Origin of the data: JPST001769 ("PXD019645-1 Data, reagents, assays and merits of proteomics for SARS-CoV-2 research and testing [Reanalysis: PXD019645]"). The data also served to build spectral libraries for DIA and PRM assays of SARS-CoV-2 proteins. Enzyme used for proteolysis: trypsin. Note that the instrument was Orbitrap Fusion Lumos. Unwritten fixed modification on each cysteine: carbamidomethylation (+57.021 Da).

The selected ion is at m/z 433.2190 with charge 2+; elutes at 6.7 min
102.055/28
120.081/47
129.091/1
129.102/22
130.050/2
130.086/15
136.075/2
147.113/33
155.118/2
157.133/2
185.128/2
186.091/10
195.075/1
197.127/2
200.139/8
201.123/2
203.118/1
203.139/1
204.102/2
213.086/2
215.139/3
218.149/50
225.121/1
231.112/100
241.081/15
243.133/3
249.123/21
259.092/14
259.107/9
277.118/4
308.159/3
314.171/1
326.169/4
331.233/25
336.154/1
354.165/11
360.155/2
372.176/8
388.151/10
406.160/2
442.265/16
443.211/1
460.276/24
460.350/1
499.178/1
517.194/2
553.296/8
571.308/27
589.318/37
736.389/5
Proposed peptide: EFEELAK
Conf.: secure
PTMs: none
Chemical formula: C39H60N8O14
Precursor error: +0.6 ppm
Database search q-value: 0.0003
Precursor neutral mass: 864.423 Da
Matched peaks: y1 at 147.11, y2 at 218.15, y3 at 331.23, y4 at 460.28, y5 at 589.32, y6 at 736.39, b2 at 277.12, b3 at 406.16, y1-H2O at 129.10, y1-NH3 at 130.09, y2-H2O at 200.14, y2-NH3 at 201.12, y4-H2O at 442.27, y5-H2O at 571.31, b2-H2O at 259.11, b3-H2O at 388.15, b4-H2O at 517.19, a1 at 102.06, a2 at 249.12, internal-LA-CO at 157.13, internal-LA at 185.13, internal-EL-CO at 215.14, internal-EL-H2O at 225.12, internal-EE-H2O at 241.08, internal-EL at 243.13, internal-EE at 259.09, internal-ELA at 314.17, internal-EEL-H2O at 354.17, internal-EEL at 372.18, internal-EELA at 443.21, immonium F at 120.08